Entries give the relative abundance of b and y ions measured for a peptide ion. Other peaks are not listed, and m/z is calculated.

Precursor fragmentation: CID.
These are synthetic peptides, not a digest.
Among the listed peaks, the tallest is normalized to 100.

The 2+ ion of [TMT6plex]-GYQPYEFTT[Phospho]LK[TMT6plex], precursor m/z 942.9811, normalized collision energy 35
287.192	4% = b1+
376.276	68% = y1+
450.255	23% = b2+
489.360	100% = y2+
578.314	79% = b3+
605.802	4% = y7++
654.328	8% = y8++
670.374	7% = y3+
675.366	7% = b4+
718.357	2% = y9++
771.422	9% = y4+
799.889	7% = y10++
838.430	18% = b5+
918.490	21% = y5+
967.472	46% = b6+
1047.532	5% = y6+
1114.541	22% = b7+
1210.596	25% = y7+
1215.588	16% = b8+
1307.649	32% = y8+
1396.602	2% = b9+
1509.686	3% = b10+
1598.771	2% = y10+

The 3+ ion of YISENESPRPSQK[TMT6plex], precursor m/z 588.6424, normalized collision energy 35
277.155	7% = b2+
344.713	1% = y4++
364.187	1% = b3+
422.764	1% = y5++
471.290	7% = y6++
493.229	1% = b4+
514.806	15% = y7++
636.349	9% = y9++
700.870	5% = y10++
736.315	3% = b6+
744.386	100% = y11++
800.928	2% = y12++

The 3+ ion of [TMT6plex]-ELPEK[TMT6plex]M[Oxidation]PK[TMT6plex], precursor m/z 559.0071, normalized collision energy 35
359.213	30% = b1+
376.276	13% = y1+
472.297	46% = b2+
473.328	50% = y2+
489.315	64% = y4++
528.329	100% = b5++
553.836	15% = y5++
569.350	1% = b3+
601.846	79% = b6++
620.364	10% = y3+
650.373	7% = b7++
658.904	42% = y7++
698.392	34% = b4+

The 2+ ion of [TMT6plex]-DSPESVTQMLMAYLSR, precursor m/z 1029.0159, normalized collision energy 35
345.197	45% = b1+
375.235	9% = y3+
432.229	45% = b2+
529.282	18% = b3+
538.298	18% = y4+
609.336	27% = y5+
658.325	55% = b4+
700.357	9% = y12++
740.376	36% = y6+
745.357	55% = b5+
764.879	9% = y13++
813.405	9% = y14++
844.425	64% = b6+
853.460	55% = y7+
856.921	27% = y15++
945.473	27% = b7+
984.501	73% = y8+
1073.531	36% = b8+
1112.559	36% = y9+
1204.572	27% = b9+
1213.607	91% = y10+
1312.675	27% = y11+
1317.656	45% = b10+
1399.707	64% = y12+
1448.696	27% = b11+
1519.733	27% = b12+
1528.750	18% = y13+
1625.803	100% = y14+
1682.797	18% = b13+
1712.835	91% = y15+

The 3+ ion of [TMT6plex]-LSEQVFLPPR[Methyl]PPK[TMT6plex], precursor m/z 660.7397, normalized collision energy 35
188.642	1% = y1++
237.168	2% = y2++
285.694	6% = y3++
343.254	21% = b1+
370.753	2% = y4++
376.276	51% = y1+
419.279	4% = y5++
430.286	12% = b2+
467.805	44% = y6++
473.328	19% = y2+
559.329	26% = b3+
570.381	78% = y3+
597.882	25% = y8++
647.416	22% = y9++
687.387	37% = b4+
705.919	17% = b10++
711.445	34% = y10++
740.498	5% = y4+
754.445	5% = b11++
775.966	11% = y11++
786.456	51% = b5+
802.972	6% = b12++
819.482	72% = y12++
837.551	10% = y5+
933.524	61% = b6+
934.604	100% = y6+
1046.608	71% = b7+
1047.688	47% = y7+
1143.661	2% = b8+
1194.756	12% = y8+
1293.824	3% = y9+
1410.831	2% = b10+

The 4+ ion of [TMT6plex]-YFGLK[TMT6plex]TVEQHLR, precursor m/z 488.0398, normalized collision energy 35
175.119	5% = y1+
213.135	4% = y3++
277.164	6% = y4++
288.203	13% = y2+
341.685	5% = y5++
391.219	9% = y6++
393.234	4% = b1+
413.917	4% = y8+++
425.262	25% = y3+
441.743	17% = y7++
451.612	2% = y9+++
470.619	4% = y10+++
534.336	71% = b5++
540.302	8% = b2+
553.320	28% = y4+
554.652	20% = b10+++
584.860	100% = b6++
592.347	7% = b11+++
597.323	38% = b3+
620.372	16% = y8++
634.394	41% = b7++
676.914	1% = y9++
682.363	66% = y5+
698.916	53% = b8++
705.425	2% = y10++
710.407	4% = b4+
762.945	16% = b9++
781.432	8% = y6+
882.479	4% = y7+

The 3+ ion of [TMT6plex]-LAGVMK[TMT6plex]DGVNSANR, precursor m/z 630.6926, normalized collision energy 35
343.254	9% = b1+
359.186	1% = y7++
414.291	6% = b2+
447.231	2% = y4+
471.313	5% = b3+
529.843	11% = b6++
561.274	4% = y5+
570.381	7% = b4+
587.357	100% = b7++
595.328	5% = y9++
615.868	15% = b8++
660.342	2% = y6+
660.848	8% = y10++
665.402	14% = b9++
701.422	6% = b5+
710.382	2% = y11++
717.364	55% = y7+
722.423	14% = b10++
738.893	15% = y12++
765.939	9% = b11++
774.412	34% = y13++
801.458	10% = b12++
832.391	7% = y8+
858.479	27% = b13++
1320.689	1% = y10+

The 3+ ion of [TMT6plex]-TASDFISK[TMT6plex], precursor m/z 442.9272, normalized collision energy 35
288.700	12% = y3++
376.276	53% = y1+
402.255	2% = b2+
463.308	100% = y2+
576.392	5% = y3+
751.382	19% = b5+

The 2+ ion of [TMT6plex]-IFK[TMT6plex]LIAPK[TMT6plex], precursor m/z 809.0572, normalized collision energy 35
343.254	7% = b1+
376.276	21% = y1+
385.771	2% = y5++
473.328	100% = y2+
480.836	6% = b4++
490.323	5% = b2+
537.378	9% = b5++
544.366	31% = y3+
564.399	5% = y6++
572.897	11% = b6++
621.423	1% = b7++
637.934	25% = y7++
657.450	15% = y4+
770.534	14% = y5+
847.581	24% = b3+
960.665	32% = b4+
1073.749	54% = b5+
1127.792	7% = y6+
1144.786	87% = b6+
1274.860	14% = y7+

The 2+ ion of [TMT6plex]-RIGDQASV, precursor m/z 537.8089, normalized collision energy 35
205.118	5% = y2+
336.206	100% = b4++
386.271	11% = b1+
400.235	15% = b5++
404.214	6% = y4+
435.753	17% = b6++
479.269	36% = b7++
499.355	2% = b2+
519.241	3% = y5+
556.377	1% = b3+
671.404	31% = b4+
689.346	1% = y7+
799.462	2% = b5+
870.500	5% = b6+
957.531	1% = b7+

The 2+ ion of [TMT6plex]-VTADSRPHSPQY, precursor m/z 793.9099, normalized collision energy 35
329.239	9% = b1+
407.193	5% = y3+
430.286	6% = b2+
494.225	3% = y4+
501.323	4% = b3+
547.301	5% = b8++
590.817	4% = b9++
616.350	84% = b4+
631.283	1% = y5+
639.344	1% = b10++
703.382	21% = b5+
728.336	8% = y6+
859.484	12% = b6+
884.437	2% = y7+
971.469	100% = y8+
1086.496	5% = y9+
1093.595	4% = b8+
1157.533	5% = y10+
1180.627	6% = b9+
1258.581	17% = y11+